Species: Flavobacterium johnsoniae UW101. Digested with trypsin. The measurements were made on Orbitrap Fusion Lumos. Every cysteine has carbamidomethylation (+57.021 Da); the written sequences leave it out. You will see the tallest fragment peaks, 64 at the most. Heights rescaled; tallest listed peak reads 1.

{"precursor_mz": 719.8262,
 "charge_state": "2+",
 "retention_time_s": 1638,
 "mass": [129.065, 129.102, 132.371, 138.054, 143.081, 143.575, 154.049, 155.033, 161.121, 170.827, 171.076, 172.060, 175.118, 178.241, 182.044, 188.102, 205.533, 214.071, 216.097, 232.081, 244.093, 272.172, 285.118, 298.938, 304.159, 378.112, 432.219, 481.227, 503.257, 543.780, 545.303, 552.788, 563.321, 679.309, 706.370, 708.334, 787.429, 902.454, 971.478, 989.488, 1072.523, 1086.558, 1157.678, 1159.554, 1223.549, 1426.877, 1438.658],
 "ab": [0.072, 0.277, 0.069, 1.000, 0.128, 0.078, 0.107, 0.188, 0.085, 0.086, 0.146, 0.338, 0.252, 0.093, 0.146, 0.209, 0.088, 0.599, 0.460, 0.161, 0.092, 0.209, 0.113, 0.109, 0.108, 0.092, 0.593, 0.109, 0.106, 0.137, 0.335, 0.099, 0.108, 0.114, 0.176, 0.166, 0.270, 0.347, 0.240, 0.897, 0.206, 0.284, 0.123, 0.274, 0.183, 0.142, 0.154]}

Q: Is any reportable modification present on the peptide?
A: Yes, record oxidation on M4.

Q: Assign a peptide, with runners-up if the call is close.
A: {"NTSM(ox)SDELIQER": "99%"}

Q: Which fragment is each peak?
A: [(175.118, "y(1)"), (304.159, "y(2)"), (432.219, "y(3)"), (545.303, "y(4)"), (787.429, "y(6)"), (902.454, "y(7)"), (989.488, "y(8)"), (1223.549, "y(10)"), (216.097, "b(2)"), (971.478, "y(8)-H2O"), (1072.523, "y(9)-CH4SO"), (1159.554, "y(10)-CH4SO"), (285.118, "b(3)-H2O"), (188.102, "a(2)")]